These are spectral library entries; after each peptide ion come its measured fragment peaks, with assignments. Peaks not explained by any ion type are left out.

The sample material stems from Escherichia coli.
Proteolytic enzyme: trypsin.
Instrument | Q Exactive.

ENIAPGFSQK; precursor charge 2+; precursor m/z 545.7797
86.097(100) L/I immonium
663.345(61) y6
244.093(53) b2
226.082(28) b2-H2O
339.166(22) b3-H2O
734.382(20) y7
84.045(16) E-H2O immonium
102.055(13) a1
147.113(12) y1
129.102(11) y1-H2O
362.203(11) y3
357.177(11) b3
216.097(8) a2
84.081(8) K-NH3 immonium
566.292(7) y5
200.140(6) int. NI-CO
120.081(6) F immonium
101.071(6) Q immonium
258.145(5) y2-NH3
517.238(5) int. PGFSQ
302.150(5) int. PGF
130.086(5) y1-NH3
155.081(4) int. PG
645.340(4) y6-H2O
509.270(4) y4
275.171(4) y2
157.133(4) int. IA-CO
847.459(4) y8
228.134(3) int. NI
389.182(3) int. PGFS
185.129(3) int. IA
227.066(3) b2-NH3
329.182(3) a3
257.160(3) y2-H2O
646.320(3) y6-NH3
716.368(2) y7-H2O
410.204(1) b4-H2O
Estimated confidence: almost certain, 99%

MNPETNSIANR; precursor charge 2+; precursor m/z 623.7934
104.053(100) M immonium
1001.499(64) y9
775.405(52) y7
227.102(41) int. PE
199.107(40) int. PE-CO
246.091(38) b2
904.444(25) y8
229.064(22) b2-NH3
360.199(20) y3
674.358(17) y6
175.118(15) y1
86.097(13) L/I immonium
560.316(12) y5
328.151(11) int. PET
473.284(10) y4
218.096(8) a2
501.253(7) y9^2
289.161(6) y2
984.471(4) y9-NH3
886.433(3) y8-H2O
212.103(2) int. NP
442.190(2) int. NPET
887.421(2) y8-NH3
112.087(2) R-NH3 immonium
326.114(2) b3-NH3
102.055(2) E immonium
310.141(2) int. PET-H2O
186.087(2) int. AN
185.129(2) int. IA
272.134(1) y2-NH3
Estimated confidence: almost certain, 99%

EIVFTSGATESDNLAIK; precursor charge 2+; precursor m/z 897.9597
243.134(100) b2
215.139(63) a2
342.202(46) b3
1205.602(40) y12
147.112(22) y1
1118.566(20) y11
129.102(13) y1-H2O
1307.653(12) y13 iso1
990.502(12) y9
558.357(11) y5
247.144(10) int. VF
1453.715(10) y14
260.196(8) y2
1306.643(8) y13
225.123(8) b2-H2O
249.123(8) int. FT
130.086(7) y1-NH3
219.148(7) int. VF-CO
760.415(7) y7
331.234(6) y3
Estimated confidence: almost certain, 99%

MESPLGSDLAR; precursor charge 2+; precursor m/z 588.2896
86.097(100) L/I immonium
104.053(84) M immonium
261.090(78) b2
233.095(78) a2
618.320(68) y6
828.456(61) y8
915.487(53) y9
183.149(41) int. PL-CO
731.400(37) y7
157.097(26) int. SP-CO
348.122(20) b3
185.091(20) int. SP
359.240(19) y3
175.119(17) y1
211.144(8) int. PL
561.297(8) y5
217.082(7) int. ES
1044.525(7) y10
84.045(6) E-H2O immonium
280.167(6) int. SPL-H2O
167.083(5) int. SP-H2O
298.177(5) int. SPL
Estimated confidence: almost certain, 99%